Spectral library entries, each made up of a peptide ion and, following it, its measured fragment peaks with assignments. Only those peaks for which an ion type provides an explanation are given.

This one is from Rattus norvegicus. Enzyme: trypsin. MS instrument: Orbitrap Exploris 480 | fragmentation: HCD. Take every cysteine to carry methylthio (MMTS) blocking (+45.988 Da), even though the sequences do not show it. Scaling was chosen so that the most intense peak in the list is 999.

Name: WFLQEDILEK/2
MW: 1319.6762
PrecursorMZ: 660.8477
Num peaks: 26
120.081 99 immonium F
129.103 65 y1-H2O
130.087 42 y1-NH3
147.113 129 y1
159.092 615 immonium W
242.150 53 int LQ
258.146 71 y2-H2O
276.155 109 y2
306.160 774 a2
334.155 397 b2
358.162 42 int EDI
373.136 32 int QED
389.240 199 y3
447.241 64 b3
486.220 100 int LQED
502.323 124 y4
558.272 25 b4-NH3
617.351 123 y5
652.334 150 precursor-NH3++
746.391 264 y6
856.448 70 y7-H2O
857.431 187 y7-NH3
874.449 388 y7
987.536 999 y8
1117.588 25 y9-NH3
1134.605 423 y9
Match confidence: 0.99

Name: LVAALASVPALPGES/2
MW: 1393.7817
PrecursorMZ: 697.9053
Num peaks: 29
155.082 116 int PG
169.097 25 int PA
185.165 70 a2
187.071 29 int GE
213.159 63 b2
217.082 97 y2-H2O
235.090 35 y2
242.151 20 int VAA
256.165 40 int AAL
274.103 17 y3-H2O
282.181 64 int PAL
284.124 331 int PGE
284.191 46 b3
292.114 35 y3
327.203 25 int AALA
355.235 65 b4
371.156 77 y4-H2O
381.250 47 int VPAL
389.166 999 y4
468.320 57 b5
502.249 56 y5
539.358 62 b6
565.295 31 int PALPGE
608.377 130 b7-H2O
626.386 65 b7
670.341 152 y7
707.445 155 b8-H2O
725.453 53 b8
875.542 18 b10-H2O
Match confidence: 0.90

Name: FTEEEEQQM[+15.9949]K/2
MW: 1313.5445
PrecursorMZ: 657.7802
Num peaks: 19
120.081 999 immonium F
129.103 290 y1-H2O
130.086 120 y1-NH3
147.113 223 y1
221.128 799 a2
231.113 338 b2-H2O
249.124 400 b2
294.149 211 y2
360.154 332 b3-H2O
404.196 101 y3-H2O
405.185 129 y3-NH3
550.264 105 y4
679.314 271 y5
808.354 280 y6
873.400 279 y7-CH4SO
937.397 389 y7
1002.441 264 y8-CH4SO
1066.444 381 y8
1167.488 123 y9
Match confidence: 0.99

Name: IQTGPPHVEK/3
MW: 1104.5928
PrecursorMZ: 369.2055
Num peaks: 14
110.071 999 immonium H
129.102 955 y1-H2O
130.086 483 y1-NH3
147.113 859 y1
225.123 65 b2-NH3
247.642 73 y4-H2O++
258.145 85 y2-H2O
353.699 285 y6++
382.212 104 y7++
432.734 97 y8++
488.253 243 y9-NH3++
609.341 307 y5
706.390 150 y6
763.413 107 y7
Match confidence: 0.99